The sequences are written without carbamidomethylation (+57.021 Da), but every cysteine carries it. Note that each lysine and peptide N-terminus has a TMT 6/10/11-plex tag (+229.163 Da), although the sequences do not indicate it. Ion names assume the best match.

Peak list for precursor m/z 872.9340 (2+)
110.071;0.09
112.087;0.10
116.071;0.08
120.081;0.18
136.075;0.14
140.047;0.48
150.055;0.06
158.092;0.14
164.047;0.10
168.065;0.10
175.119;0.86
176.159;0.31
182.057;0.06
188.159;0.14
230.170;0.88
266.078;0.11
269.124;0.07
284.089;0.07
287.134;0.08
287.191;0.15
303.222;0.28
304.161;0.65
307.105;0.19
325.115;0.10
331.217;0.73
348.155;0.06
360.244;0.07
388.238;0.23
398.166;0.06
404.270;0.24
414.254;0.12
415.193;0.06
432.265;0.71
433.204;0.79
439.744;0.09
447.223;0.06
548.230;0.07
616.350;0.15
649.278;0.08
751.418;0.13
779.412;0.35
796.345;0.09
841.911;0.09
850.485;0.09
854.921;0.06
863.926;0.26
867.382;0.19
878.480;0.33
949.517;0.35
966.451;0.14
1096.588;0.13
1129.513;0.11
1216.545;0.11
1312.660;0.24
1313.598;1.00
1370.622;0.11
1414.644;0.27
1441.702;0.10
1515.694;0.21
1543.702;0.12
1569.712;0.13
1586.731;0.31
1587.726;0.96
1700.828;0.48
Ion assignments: Imm-R-NH3 (112.087); Imm-F (120.081); Imm-Y (136.075); y1-NH3+ (158.092); y1+ (175.119); whole tag (230.170); y2-NH3+ (287.134); a1+ (303.222); y2+ (304.161); b1+ (331.217); int. PSY (348.155); a2+ (404.270); b2-H2O+ (414.254); y3-H2O+ (415.193); b2+ (432.265); y3+ (433.204); int. PSYV (447.223); y4+ (548.230); b4+ (616.350); y5+ (649.278); a5+ (751.418); b5+ (779.412); y6+ (796.345); a6+ (850.485); parent-H2O++ (863.926); y7+ (867.382); b6+ (878.480); b7+ (949.517); y8+ (966.451); b8+ (1096.588); y9+ (1129.513); y10+ (1216.545); b10+ (1312.660); y11+ (1313.598); y12+ (1414.644); b11+ (1441.702)
Shortlist:
- TTPSYVAFTDEER: 99%
Modified residues: only the fixed ones; Calculated monoisotopic mass: 1743.8518 Da; Precursor error: +0.9 ppm; Explained intensity: 67%; Backbone bonds with an ion: 12 of 12; Species: Nematostella vectensis; Precursor neutral mass: 1743.853 Da

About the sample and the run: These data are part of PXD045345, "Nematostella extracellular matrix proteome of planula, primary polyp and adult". Origin (species): Nematostella vectensis. Sample details: material: decellularized mesoglea (extracellular matrix). The protease used was trypsin. MS/MS acquired on Q Exactive.